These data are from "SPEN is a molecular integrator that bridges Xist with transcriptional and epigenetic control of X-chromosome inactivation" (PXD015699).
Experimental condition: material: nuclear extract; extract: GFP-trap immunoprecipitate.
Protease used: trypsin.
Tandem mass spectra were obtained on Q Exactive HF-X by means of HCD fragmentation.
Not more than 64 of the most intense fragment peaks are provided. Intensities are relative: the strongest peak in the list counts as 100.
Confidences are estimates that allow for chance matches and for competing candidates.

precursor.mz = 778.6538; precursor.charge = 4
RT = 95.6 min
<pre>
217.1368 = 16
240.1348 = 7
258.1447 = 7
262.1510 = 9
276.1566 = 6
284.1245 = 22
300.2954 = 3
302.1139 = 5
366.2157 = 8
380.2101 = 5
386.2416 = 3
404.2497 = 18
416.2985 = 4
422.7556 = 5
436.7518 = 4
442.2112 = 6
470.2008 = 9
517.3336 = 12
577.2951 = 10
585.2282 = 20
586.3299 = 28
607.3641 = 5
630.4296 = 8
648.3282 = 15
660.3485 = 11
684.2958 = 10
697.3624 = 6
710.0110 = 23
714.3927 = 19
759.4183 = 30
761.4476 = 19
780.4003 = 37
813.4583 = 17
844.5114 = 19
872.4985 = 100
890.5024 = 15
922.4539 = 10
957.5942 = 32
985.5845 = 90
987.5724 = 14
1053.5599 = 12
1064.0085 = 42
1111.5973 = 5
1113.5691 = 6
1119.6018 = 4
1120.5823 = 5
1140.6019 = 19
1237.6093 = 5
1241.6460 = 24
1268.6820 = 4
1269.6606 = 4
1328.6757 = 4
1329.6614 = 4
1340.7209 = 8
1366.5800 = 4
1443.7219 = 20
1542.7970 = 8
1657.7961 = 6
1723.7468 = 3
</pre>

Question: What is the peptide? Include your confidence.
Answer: AAFVRDVLLPGEWDVCVTSYEMLIKEK, probability 99%

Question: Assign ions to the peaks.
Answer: 276.1566 -> y2, 404.2497 -> y3, 517.3336 -> y4, 630.4296 -> y5, 761.4476 -> y6, 890.5024 -> y7, 1053.5599 -> y8, 1140.6019 -> y9, 1241.6460 -> y10, 1340.7209 -> y11, 1443.7219 -> y12, 1542.7970 -> y13, 1657.7961 -> y14, 922.4539 -> y15^2+, 1064.0085 -> y18^2+, 660.3485 -> b6, 759.4183 -> b7, 380.2101 -> b7^2+, 872.4985 -> b8, 436.7518 -> b8^2+, 985.5845 -> b9, 1268.6820 -> b12, 258.1447 -> y2-H2O, 386.2416 -> y3-H2O, 262.1510 -> a3, 957.5942 -> a9, 284.1245 -> int(PGE), 302.1139 -> int(WD), 470.2008 -> int(PGEW), 585.2282 -> int(PGEWD), 684.2958 -> int(PGEWDV)

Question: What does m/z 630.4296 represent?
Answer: The ion at m/z 630.4296 is y5, corresponding to the last 5 residues (LIKEK), charge 1+.

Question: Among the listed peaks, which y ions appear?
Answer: y2, y3, y4, y5, y6, y7, y8, y9, y10, y11, y12, y13, y14, y15 and y18.